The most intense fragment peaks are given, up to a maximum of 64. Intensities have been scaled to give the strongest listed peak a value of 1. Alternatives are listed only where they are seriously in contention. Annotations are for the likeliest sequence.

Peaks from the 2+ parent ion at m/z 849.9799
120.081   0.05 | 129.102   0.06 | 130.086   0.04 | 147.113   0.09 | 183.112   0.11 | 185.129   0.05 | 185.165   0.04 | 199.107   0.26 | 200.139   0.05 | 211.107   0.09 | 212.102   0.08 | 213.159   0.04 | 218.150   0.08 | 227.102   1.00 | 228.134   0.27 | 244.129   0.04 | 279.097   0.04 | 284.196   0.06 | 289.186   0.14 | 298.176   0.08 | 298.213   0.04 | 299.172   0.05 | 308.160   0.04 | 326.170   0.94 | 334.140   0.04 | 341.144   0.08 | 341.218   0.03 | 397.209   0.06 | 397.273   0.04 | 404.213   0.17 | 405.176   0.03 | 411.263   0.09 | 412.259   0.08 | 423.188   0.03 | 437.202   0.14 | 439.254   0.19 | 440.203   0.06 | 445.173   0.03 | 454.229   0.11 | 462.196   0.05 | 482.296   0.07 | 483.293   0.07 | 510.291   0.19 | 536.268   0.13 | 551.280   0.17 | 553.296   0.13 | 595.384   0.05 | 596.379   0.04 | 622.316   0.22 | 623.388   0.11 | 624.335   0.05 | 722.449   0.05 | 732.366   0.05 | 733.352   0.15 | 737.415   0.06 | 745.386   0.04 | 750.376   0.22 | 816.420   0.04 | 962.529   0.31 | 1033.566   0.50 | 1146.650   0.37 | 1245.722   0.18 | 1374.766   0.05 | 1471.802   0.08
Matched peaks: [(147.113, "y1 +K"), (218.150, "y2 +A"), (289.186, "y3 +A"), (404.213, "y4 +D"), (551.280, "y5 +F"), (622.316, "y6 +A"), (750.376, "y7 +Q"), (962.529, "y9 +LV"), (1033.566, "y10 +A"), (1146.650, "y11 +I"), (1245.722, "y12 +V"), (1374.766, "y13 +E"), (1471.802, "y14 +P"), (228.134, "b2 +LN"), (454.229, "b4 +PE"), (553.296, "b5 +V"), (737.415, "b7 +IA"), (129.102, "y1-H2O"), (130.086, "y1-NH3"), (732.366, "y7-H2O"), (733.352, "y7-NH3"), (211.107, "b2-NH3"), (308.160, "b3-NH3"), (437.202, "b4-NH3"), (536.268, "b5-NH3"), (200.139, "a2"), (185.129, "internal IA"), (185.165, "internal VI-CO"), (199.107, "internal PE-CO"), (212.102, "internal NP"), (213.159, "internal VI"), (227.102, "internal PE"), (284.196, "internal VIA"), (298.213, "internal IAL"), (299.172, "internal VQA"), (326.170, "internal PEV"), (334.140, "internal AFD"), (341.144, "internal NPE"), (341.218, "internal LVQ"), (405.176, "internal AFDA"), (439.254, "internal PEVI"), (462.196, "internal QAFD"), (510.291, "internal PEVIA"), (120.081, "imm F")]
Sequences that fit: {"LNPEVIALVQAFDAAK": "99%"}
Modifications: none
Chemical formula: C78H127N19O23
Mass error: +5.9 ppm
Share of listed intensity explained: 86%
Neutral mass: 1697.945 Da
Order taken from the database: L1-N2, L8-V9

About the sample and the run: Protein digestion was performed with trypsin. Fragment spectra were generated by HCD and measured on Q Exactive.